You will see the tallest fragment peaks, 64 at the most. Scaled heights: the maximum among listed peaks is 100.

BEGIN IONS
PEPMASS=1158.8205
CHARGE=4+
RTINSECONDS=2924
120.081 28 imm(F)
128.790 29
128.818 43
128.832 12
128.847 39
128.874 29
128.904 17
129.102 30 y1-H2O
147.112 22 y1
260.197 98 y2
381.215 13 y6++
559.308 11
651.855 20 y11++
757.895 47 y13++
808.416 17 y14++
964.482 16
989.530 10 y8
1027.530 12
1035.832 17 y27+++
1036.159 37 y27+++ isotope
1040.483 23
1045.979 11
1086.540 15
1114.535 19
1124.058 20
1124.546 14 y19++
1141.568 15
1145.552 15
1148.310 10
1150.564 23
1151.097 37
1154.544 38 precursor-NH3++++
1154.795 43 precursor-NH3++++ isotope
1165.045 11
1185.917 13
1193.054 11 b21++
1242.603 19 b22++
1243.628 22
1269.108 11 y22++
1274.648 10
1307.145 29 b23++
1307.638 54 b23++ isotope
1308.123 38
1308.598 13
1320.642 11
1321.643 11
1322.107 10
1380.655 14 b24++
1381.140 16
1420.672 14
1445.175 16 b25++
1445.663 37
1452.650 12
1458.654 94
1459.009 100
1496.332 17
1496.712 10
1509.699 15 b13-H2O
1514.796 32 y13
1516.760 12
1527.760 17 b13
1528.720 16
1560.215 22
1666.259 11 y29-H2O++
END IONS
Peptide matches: {"EIGRQIGLWTEEDSPDRLMTGVEFEQTPDAELLDRVMDLK": "highly likely, 90%"}
Modifications: none
Molecular formula: C200H319N53O69S2
Error: +0.1 ppm
Matched intensity: 43%
Bond coverage: 14 of 39
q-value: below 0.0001
From protein: P-type Ca(2+) transporter (Amuc_0218, B2UMB2)
Residues: 564-603

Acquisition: The sample was taken from Akkermansia muciniphila ATCC BAA-835. The sample: strain: MucT (ATCC BAA-835); material: cells; medium: basal medium; treatment: vehicle control; time: 21 h. Protease used: trypsin. Spectra were recorded on Orbitrap Exploris 480 using HCD fragmentation.